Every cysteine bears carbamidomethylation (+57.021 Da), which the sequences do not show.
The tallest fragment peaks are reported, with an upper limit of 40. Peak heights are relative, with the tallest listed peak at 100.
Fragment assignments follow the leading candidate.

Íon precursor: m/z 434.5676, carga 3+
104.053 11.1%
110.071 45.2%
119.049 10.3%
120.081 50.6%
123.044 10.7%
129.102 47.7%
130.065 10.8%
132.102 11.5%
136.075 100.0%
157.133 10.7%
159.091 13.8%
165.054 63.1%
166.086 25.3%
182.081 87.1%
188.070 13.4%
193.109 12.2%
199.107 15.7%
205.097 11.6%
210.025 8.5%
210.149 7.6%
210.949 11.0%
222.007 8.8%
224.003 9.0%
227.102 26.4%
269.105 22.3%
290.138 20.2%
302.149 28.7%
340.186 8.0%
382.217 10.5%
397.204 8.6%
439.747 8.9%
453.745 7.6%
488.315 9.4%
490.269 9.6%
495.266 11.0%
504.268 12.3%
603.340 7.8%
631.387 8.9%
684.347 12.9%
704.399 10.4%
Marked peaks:
* 104.053 = imm M
* 110.071 = imm H
* 136.075 = imm Y
* 182.081 = y1
* 269.105 = b2
* 340.186 = int(PEL)
* 382.217 = b7-H2O^2
* 439.747 = b8^2
* 495.266 = b9-H2O^2
* 504.268 = b9^2
Best candidate: HMAKVLTPELY
Confidence in the match: 0.70
Precursor neutral mass: 1300.681 Da

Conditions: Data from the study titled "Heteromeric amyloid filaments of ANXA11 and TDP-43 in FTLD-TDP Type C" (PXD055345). Sample from Homo sapiens. Sample conditions: material: prefrontal cortex, sarkosyl-insoluble filament extract; clinical group: FTLD-TDP type C; extract: sarkosyl-insoluble, chymotrypsin digest; fraction: 1. Cleavage enzyme: chymotrypsin. Tandem mass spectra were obtained on Q Exactive Plus by means of HCD fragmentation.